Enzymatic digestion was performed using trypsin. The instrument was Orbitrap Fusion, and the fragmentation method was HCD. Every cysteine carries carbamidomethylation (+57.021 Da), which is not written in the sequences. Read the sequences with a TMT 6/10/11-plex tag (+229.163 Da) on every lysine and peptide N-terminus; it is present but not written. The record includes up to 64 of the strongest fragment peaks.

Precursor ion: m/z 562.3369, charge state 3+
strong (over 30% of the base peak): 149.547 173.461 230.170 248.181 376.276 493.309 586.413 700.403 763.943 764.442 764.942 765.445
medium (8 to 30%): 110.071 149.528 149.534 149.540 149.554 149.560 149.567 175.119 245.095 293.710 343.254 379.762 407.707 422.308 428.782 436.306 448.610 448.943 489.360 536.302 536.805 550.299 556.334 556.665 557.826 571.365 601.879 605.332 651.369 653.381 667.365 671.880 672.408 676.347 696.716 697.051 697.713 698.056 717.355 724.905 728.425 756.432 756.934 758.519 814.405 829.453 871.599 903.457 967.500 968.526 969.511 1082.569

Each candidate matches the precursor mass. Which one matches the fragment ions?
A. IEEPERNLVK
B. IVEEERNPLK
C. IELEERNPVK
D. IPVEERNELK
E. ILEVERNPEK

Option B: IVEEERNPLK. b and y ions with a match: 3 for A, 12 for B, 3 for C, 4 for D and 3 for E.

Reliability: 0.99
Fragment assignments: 230.170 is cleaved tag, 293.710 is y3++, 343.254 is b1+, 376.276 is y1+, 428.782 is y5++, 489.360 is y2+, 550.299 is b7++, 556.334 is precursor-H2O+++, 556.665 is precursor-NH3+++, 557.826 is y7++, 571.365 is b3+, 586.413 is y3+, 671.880 is y9++, 672.408 is a4+, 700.403 is b4+, 829.453 is b5+, 968.526 is b6-NH3+, 1082.569 is b7-NH3+